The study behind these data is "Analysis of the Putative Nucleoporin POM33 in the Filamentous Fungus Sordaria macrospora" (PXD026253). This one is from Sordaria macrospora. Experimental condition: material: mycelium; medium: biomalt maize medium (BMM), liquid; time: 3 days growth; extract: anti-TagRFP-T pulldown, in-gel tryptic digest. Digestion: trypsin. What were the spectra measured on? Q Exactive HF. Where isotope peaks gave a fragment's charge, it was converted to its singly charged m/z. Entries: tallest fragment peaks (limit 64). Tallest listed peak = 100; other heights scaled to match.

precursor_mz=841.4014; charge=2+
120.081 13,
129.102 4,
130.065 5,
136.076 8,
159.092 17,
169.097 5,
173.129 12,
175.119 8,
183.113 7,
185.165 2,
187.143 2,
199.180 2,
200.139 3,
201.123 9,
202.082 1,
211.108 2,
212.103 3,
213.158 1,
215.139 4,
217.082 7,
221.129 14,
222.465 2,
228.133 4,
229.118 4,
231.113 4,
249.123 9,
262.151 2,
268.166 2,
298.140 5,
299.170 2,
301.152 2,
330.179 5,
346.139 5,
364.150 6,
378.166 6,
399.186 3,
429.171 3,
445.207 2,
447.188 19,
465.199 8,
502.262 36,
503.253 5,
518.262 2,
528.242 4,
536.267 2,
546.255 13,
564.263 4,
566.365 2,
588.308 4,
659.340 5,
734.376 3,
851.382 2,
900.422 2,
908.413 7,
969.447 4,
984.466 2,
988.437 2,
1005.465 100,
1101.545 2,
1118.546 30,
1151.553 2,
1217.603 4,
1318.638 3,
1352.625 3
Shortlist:
  TDFTVLPGSFDPTER | 90%
PTMs: none
Chemical formula: C75H112N18O26
Calculated mass: 1680.7995 Da
Precursor error: -6.7 ppm
Bond coverage: 9 of 14
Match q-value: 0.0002
Organism: Sordaria macrospora
Residues the ladder does not order: T1-D2, S9-D11, P12-E14
Fragment assignments: 120.081 imm(F); 173.129 internal TV-CO; 175.119 y1; 183.113 internal TV-H2O; 185.165 internal VL-CO; 201.123 internal TV; 213.158 internal VL; 217.082 b2; 221.129 internal FT-CO; 231.113 internal FT-H2O; 249.123 internal FT; 268.166 internal LPG; 346.139 b3-H2O; 364.150 b3; 447.188 b4-H2O; 465.199 b4; 502.262 y4; 536.267 a5; 546.255 b5-H2O; 564.263 b5; 659.340 b6-H2O; 851.382 y7; 908.413 y8; 988.437 y9-NH3; 1005.465 y9; 1118.546 y10; 1217.603 y11; 1318.638 y12